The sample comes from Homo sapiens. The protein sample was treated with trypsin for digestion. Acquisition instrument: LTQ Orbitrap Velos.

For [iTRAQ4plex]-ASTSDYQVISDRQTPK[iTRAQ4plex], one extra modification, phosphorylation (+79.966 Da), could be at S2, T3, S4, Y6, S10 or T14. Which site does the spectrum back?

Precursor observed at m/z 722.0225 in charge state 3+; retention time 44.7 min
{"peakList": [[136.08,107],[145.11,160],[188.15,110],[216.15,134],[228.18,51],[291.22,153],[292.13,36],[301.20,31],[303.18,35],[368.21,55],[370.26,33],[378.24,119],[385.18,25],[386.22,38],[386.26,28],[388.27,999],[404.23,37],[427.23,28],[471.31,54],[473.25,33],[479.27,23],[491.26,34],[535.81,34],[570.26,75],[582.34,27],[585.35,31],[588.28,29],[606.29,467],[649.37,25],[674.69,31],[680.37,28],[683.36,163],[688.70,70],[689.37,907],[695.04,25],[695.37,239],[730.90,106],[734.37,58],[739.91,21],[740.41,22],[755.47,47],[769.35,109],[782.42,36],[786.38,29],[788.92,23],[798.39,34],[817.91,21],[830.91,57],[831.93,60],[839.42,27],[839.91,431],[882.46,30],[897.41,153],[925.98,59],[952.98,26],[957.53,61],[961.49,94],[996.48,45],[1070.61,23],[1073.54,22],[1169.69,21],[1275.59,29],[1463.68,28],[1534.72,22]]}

Ion evidence (y5(2+) at 427.23, b12(2+) at 734.37 and b13(2+) at 798.39) fits T14, not S10. Judged by b12(2+) at 734.37, b6 at 769.35 and b7 at 897.41, the fit is to T14 and not to Y6. The site that agrees with b5 at 606.29, b6 at 769.35 and b7 at 897.41 is T14 and not S4. The modification sits at T14, so the peptide is [iTRAQ4plex]-ASTSDYQVISDRQT[Phospho]PK[iTRAQ4plex].

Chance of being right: 99%
Peaks accounted for: y2 at 388.27, precursor-98(3+) at 689.37, b5 at 606.29, b14-98(2+) at 839.91, intact tag at 145.11, y1 at 291.22, b7 at 897.41, b1 at 216.15, y5-98(2+) at 378.24, a1 at 188.15, b6 at 769.35, Y immonium at 136.08, y11-98(2+) at 730.90, y7-98 at 957.53, y15-98(2+) at 925.98, b12(2+) at 734.37, y3-98 at 471.31, y5-98 at 755.47, b8 at 996.48, b3-18 at 386.22, b3 at 404.23, YQ internal at 292.13, b2 at 303.18, y8-98(2+) at 535.81, b13(2+) at 798.39, b4 at 491.26, b4-18 at 473.25, y2-18 at 370.26, y9-98(2+) at 585.35, y14-98(2+) at 882.46, b5-18 at 588.28, y5(2+) at 427.23, y10-98(2+) at 649.37, y7-98(2+) at 479.27, y8-98 at 1070.61, y9-98 at 1169.69